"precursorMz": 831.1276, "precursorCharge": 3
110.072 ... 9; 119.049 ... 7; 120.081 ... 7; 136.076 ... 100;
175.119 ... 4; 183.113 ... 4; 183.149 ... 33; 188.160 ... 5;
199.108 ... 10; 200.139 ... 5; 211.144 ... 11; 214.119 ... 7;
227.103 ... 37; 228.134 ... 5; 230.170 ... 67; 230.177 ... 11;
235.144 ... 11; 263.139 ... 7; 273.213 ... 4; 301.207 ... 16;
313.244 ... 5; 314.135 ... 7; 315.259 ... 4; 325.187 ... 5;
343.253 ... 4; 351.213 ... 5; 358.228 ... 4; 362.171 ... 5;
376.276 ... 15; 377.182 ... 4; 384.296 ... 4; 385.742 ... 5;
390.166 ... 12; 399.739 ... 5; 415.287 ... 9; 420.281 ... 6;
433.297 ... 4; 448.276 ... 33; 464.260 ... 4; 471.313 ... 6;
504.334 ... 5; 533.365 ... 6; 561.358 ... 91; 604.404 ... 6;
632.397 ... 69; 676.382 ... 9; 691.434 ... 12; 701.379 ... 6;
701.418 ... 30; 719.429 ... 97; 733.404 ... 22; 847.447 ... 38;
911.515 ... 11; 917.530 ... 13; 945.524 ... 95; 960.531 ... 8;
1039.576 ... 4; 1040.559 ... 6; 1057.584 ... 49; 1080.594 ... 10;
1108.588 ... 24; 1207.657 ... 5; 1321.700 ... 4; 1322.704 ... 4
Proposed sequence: [+229.1629]-AFLASPEYVNLPINGN[+0.9840]GK[+229.1629]Q - fairly confident
Modified residues: a TMT 6/10/11-plex tag on the N-terminus, deamidation on N16 and a TMT 6/10/11-plex tag on K18
Formula: C108[13C]8H181N25[15N]2O33
Calculated monoisotopic mass: 2490.3524 Da
Precursor mass error: +3.4 ppm
Explained intensity: 89%
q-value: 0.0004
Species: Homo sapiens
Observed mass: 2490.361 Da
Order not shown by the fragments: P6-E7, N16-G17, K18-Q19
Peak identities: 120.081 -> imm. F, 136.076 -> imm. Y, 183.149 -> LP-CO internal, 199.108 -> PE-CO internal, 200.139 -> NL-CO internal, 211.144 -> LP internal, 214.119 -> VN internal, 227.103 -> PE internal, 228.134 -> NL internal, 230.170 -> cleaved tag, 235.144 -> YV-CO internal, 263.139 -> YV internal, 273.213 -> a1, 301.207 -> b1, 314.135 -> SPE internal, 325.187 -> NLP internal, 377.182 -> YVN internal, 390.166 -> PEY internal, 415.287 -> GK[+229.1629] internal, 420.281 -> a2, 448.276 -> b2, 504.334 -> y2, 533.365 -> a3, 561.358 -> b3, 604.404 -> a4, 632.397 -> b4, 676.382 -> y4, 691.434 -> a5, 701.418 -> b5-H2O, 719.429 -> b5, 733.404 -> y5, 847.447 -> y6, 917.530 -> a7, 945.524 -> b7, 960.531 -> y7, 1040.559 -> y8-NH3, 1057.584 -> y8, 1080.594 -> a8, 1108.588 -> b8, 1207.657 -> b9, 1321.700 -> b10, 1322.704 -> b10 isotope

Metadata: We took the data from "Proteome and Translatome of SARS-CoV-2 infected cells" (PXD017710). This sample is of Homo sapiens origin. Recorded for this sample: run type: fraction series; material: cells; fraction: 7. Enzyme used for proteolysis: trypsin. The measurements used Q Exactive HF as the mass spectrometer and HCD for fragmentation.